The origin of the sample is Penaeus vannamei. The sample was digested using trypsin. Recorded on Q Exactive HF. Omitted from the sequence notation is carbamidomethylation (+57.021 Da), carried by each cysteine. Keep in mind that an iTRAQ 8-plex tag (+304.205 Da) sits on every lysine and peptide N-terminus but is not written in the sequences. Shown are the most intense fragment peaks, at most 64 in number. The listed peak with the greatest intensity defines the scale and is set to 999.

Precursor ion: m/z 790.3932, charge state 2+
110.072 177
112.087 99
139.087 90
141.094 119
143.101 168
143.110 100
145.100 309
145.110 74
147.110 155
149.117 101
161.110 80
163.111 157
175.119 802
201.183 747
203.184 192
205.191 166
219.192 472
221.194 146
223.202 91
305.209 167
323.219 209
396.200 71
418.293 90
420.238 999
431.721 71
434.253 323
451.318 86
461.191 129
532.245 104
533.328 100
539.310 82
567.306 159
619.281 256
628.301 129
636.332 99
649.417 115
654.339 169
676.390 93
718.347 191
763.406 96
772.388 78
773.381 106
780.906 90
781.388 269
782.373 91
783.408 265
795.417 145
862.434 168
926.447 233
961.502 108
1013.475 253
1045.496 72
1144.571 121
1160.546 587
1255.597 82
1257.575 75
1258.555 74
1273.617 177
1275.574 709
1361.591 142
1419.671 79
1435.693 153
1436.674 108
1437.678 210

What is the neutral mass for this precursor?
In daltons, 1578.772, from (m/z − 1.00728) × 2.

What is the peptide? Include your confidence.
DFSHAVSGAGGDR (0.99)

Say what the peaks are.
Imm-H: 110.072
Imm-R-NH3: 112.087
y1: 175.119
b1: 420.238
y6: 532.245
a2: 539.310
b2: 567.306
y7: 619.281
b3-H2O: 636.332
b3: 654.339
y8: 718.347
b4-H2O: 773.381
p-H2O++: 781.388
b5: 862.434
y10: 926.447
b6: 961.502
y11: 1013.475
y12: 1160.546

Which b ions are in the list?
b1, b2, b3, b5 and b6.